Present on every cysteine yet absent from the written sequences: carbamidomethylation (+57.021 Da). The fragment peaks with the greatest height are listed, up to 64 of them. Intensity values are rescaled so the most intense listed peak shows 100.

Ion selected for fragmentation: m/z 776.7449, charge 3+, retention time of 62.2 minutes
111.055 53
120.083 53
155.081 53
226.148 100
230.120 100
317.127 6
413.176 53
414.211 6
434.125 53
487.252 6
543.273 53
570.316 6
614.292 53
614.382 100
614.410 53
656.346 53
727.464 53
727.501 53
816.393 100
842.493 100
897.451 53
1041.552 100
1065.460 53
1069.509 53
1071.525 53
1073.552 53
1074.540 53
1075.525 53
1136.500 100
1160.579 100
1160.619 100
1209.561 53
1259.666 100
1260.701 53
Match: TQLEALCPGVVSCADILALAAR (prob. 90%)
Chemical formula: C99H170N28O32S2 | Calculated mass: 2327.1977 Da | Mass error: +6.5 ppm | Matched intensity: 52% | Backbone bonds with an ion: 10 of 21 | Order taken from the database: T1-Q2, L3-A5, P8-V10, C13-A14, L17-R22
Peak assignments: y6 (614.410) | y7 (727.501) | y8 (842.493) | y10 (1073.552) | y11 (1160.619) | y12 (1259.666) | b2 (230.120) | b5 (543.273) | b6 (656.346) | b7 (816.393) | b10 (1069.509) | y20-NH3++ (1041.552) | int. PG (155.081) | int. SCAD (434.125) | y10 iso1 (1074.540)

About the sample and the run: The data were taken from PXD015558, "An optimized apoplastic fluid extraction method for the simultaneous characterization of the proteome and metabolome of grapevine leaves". The sample analysed here came from Vitis vinifera. Recorded for this sample: material: leaf apoplastic fluid; extract: apoplastic proteins, methanol/ammonium acetate precipitated, in-gel trypsin digest. Cleaved with trypsin. These spectra were measured on TripleTOF 6600.